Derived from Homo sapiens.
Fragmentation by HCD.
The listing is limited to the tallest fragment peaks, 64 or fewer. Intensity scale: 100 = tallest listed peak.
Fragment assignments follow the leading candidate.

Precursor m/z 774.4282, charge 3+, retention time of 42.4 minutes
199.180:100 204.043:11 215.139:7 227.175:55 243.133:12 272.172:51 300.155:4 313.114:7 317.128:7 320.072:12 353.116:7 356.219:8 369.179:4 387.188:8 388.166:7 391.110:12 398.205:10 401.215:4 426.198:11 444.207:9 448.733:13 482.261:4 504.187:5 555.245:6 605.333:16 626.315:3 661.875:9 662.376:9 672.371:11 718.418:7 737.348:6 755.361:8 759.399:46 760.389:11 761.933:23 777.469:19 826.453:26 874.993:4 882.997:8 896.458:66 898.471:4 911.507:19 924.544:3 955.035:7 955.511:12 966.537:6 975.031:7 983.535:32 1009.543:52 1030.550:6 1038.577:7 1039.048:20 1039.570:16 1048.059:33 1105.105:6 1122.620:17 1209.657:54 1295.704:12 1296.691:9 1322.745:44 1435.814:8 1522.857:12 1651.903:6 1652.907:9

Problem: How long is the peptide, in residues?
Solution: Residues: 22.

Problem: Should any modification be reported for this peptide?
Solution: No modifications to list.

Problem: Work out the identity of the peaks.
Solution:
272.172 y2+
401.215 y3+
672.371 y6+
759.399 y7+
896.458 y8+
448.733 y8++
1009.543 y9+
1122.620 y10+
1209.657 y11+
605.333 y11++
1322.745 y12+
661.875 y12++
718.418 y13++
1522.857 y14+
761.933 y14++
1651.903 y15+
826.453 y15++
882.997 y16++
911.507 y17++
983.535 y19++
1048.059 y20++
227.175 b2+
356.219 b3+
1039.048 y20-H2O++
482.261 b5-H2O+
199.180 a2+
215.139 internal LE-CO
243.133 internal LE
300.155 internal LEG
387.188 internal LEGS
662.376 y12++ iso1
1652.907 y15+ iso1

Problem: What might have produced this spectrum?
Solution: LLEGSGLESIISIIHSSLAEPR (confident, 99%)